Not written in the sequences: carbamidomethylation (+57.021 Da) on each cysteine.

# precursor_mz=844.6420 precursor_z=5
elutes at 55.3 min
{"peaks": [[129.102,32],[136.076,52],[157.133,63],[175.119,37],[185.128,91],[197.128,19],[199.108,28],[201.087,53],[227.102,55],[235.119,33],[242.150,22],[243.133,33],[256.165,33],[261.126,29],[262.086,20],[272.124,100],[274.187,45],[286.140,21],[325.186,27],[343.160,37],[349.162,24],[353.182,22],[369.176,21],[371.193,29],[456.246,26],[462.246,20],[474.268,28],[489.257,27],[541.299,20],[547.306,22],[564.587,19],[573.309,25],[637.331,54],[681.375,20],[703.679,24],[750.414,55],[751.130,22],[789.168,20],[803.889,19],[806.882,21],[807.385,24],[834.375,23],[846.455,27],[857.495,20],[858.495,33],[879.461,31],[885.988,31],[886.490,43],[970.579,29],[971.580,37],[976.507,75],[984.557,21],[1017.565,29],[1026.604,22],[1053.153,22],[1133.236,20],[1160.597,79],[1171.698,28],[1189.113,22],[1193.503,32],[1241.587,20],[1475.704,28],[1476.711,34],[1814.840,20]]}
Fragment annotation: {"136.08": "Imm-Y", "157.13": "a2", "175.12": "y1", "185.13": "b2", "242.15": "int AAV", "256.17": "int VVG", "272.12": "int AEA", "274.19": "y2", "343.16": "int AEAA", "349.16": "int PHN", "371.19": "int EAAV", "456.25": "b5", "462.25": "int IPHN", "474.27": "y4", "637.33": "y5", "750.41": "y6", "806.88": "y14++", "807.39": "y14++ 13C", "879.46": "y7", "976.51": "y8", "1160.60": "y10", "1475.70": "y13", "1476.71": "y13 13C"}
Rank 1: IAEAAVVGIPHNIKGQAIYAYVTLNHGEEPSPELYAEVR
Certainty: 90%
Monoisotopic mass: 4218.1750 Da
Bonds covered: 12 of 38
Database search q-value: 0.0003
Organism: Escherichia coli
Precursor neutral mass: 4218.174 Da
Stretches of unproven order: I1-A2, E3-A5, V6-N25, G27-E29, P30-S31, A36-E37
Apparently also in the isolation window: VGETLM(ox)IGDEVTVTVLGVKGNQVR (3+), giving b3 286.14, y5 573.31, y8 857.50, y9 970.58

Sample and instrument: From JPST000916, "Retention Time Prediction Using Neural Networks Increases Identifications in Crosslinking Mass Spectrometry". The sample is from Escherichia coli. Recorded for this sample: material: Fanconi anaemia monoubiquitin ligase complex; extract: SCX fractionation; fraction: SCX 25 to 28. The digest was prepared with trypsin. Acquisition was done on Q Exactive.